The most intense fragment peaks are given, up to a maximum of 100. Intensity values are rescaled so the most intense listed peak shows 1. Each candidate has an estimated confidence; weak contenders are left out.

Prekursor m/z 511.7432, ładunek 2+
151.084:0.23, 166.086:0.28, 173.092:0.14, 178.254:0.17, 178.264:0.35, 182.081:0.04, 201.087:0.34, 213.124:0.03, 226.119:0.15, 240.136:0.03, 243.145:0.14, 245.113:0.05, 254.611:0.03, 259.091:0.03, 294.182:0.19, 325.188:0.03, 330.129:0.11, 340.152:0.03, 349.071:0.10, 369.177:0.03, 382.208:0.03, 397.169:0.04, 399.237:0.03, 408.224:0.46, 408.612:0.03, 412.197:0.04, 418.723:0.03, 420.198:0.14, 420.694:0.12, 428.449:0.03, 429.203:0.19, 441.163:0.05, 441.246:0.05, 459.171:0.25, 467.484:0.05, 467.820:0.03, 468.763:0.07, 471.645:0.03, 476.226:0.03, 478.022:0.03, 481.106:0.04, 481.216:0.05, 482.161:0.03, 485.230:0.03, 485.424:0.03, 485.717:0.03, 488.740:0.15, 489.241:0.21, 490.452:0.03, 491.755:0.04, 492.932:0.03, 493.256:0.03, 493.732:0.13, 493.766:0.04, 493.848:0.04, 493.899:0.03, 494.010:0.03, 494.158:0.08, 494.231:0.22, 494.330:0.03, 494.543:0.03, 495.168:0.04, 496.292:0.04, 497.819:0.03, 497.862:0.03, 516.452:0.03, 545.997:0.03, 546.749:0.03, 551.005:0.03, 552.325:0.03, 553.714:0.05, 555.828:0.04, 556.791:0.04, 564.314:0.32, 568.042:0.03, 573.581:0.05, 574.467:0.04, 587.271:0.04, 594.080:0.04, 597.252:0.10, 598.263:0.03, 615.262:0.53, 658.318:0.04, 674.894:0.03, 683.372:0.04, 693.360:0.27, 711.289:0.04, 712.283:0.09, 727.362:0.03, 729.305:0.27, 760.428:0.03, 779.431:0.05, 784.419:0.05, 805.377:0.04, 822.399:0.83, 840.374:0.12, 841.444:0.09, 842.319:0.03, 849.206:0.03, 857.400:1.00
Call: AEEEGVNKF
Match probability: 99%
Mods: none | Formula: C44H67N11O17 | Explained intensity: 60% | Cleavages seen: 7 of 8 | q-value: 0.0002 | Source protein: Protein phosphatase 1 regulatory subunit 15A (PPP1R15A, O75807) | Order taken from the database: G5-V6
Peak annotations:
- y1, 166.086
- a2, 173.092
- b2, 201.087
- internal-NK, 243.145
- internal-EE, 259.091
- y2, 294.182
- b3, 330.129
- internal-GVNK, 399.237
- y3, 408.224
- b8-H2O^2, 420.198
- b8-NH3^2, 420.694
- b8^2, 429.203
- b4-H2O, 441.163
- b4, 459.171
- y8^2, 476.226
- y5, 564.314
- a6, 587.271
- b6-H2O, 597.252
- b6, 615.262
- y6, 693.360
- b7-H2O, 711.289
- b7-NH3, 712.283
- b7, 729.305
- y7-NH3, 805.377
- y7, 822.399
- b8-NH3, 840.374
- b8, 857.400

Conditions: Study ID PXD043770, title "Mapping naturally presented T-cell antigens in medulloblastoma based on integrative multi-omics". The biological material was derived from Homo sapiens. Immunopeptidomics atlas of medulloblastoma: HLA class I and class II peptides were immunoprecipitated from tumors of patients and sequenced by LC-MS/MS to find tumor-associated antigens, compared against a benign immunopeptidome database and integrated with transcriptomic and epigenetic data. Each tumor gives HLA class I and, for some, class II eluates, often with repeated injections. Conditions of this sample: material: brain tumor tissue; clinical group: medulloblastoma; extract: HLA class I immunoprecipitation (W6/32). Enzyme: none (no digestion step). The measurements used Orbitrap Fusion Lumos as the mass spectrometer and CID for fragmentation.